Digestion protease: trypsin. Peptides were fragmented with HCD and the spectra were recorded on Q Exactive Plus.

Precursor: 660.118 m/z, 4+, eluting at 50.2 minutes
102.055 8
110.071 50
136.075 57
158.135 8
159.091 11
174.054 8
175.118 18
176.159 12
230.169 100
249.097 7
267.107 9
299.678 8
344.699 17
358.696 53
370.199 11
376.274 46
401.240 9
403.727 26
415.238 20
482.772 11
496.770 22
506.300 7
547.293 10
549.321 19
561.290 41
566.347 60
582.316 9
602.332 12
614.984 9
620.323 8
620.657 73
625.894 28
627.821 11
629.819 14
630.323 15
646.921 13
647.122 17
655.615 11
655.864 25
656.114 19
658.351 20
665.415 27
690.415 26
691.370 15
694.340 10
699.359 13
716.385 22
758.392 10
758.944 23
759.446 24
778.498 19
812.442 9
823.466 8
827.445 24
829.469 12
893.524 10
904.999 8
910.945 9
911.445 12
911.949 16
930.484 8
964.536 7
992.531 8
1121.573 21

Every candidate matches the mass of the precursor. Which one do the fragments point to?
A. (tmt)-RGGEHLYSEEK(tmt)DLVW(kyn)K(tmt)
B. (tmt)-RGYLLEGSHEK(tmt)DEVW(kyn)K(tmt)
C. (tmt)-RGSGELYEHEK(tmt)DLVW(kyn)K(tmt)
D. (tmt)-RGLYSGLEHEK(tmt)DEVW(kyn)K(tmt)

Answer: C ((tmt)-RGSGELYEHEK(tmt)DLVW(kyn)K(tmt)). Looking at matched b and y ions, we get 14 for A, 5 for B, 26 for C and 5 for D.

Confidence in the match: 90%
Fragment assignments: 230.169 cleaved tag, 620.657 b12(3+), 566.347 y2, 136.075 Y immonium, 358.696 b5(2+), 110.071 H immonium, 376.274 y1, 561.290 b8(2+), 625.894 y6(2+), 665.415 y3, 690.415 y7(2+), 655.864 prec-NH3(4+), 759.446 y8(2+) isotope, 758.944 y8(2+), 496.770 b7(2+), 716.385 b5, 1121.573 b8, 415.238 b6(2+), 658.351 b13(3+), 656.114 prec-NH3(4+) isotope, 778.498 y4, 691.370 b14(3+), 630.323 b9(2+) isotope, 629.819 b9(2+), 699.359 b5-NH3, 829.469 b6, 602.332 int(EK(tmt)D), 655.615 prec-H2O(4+), 159.091 W immonium, 893.524 y5, 694.340 b10(2+), 582.316 b11(3+), 812.442 b6-NH3, 267.107 int(EH), 904.999 y10(2+), 823.466 y9(2+), 930.484 b12(2+), 102.055 E immonium, 992.531 b7, 506.300 y8(3+), 964.536 a7, 249.097 int(EH-H2O)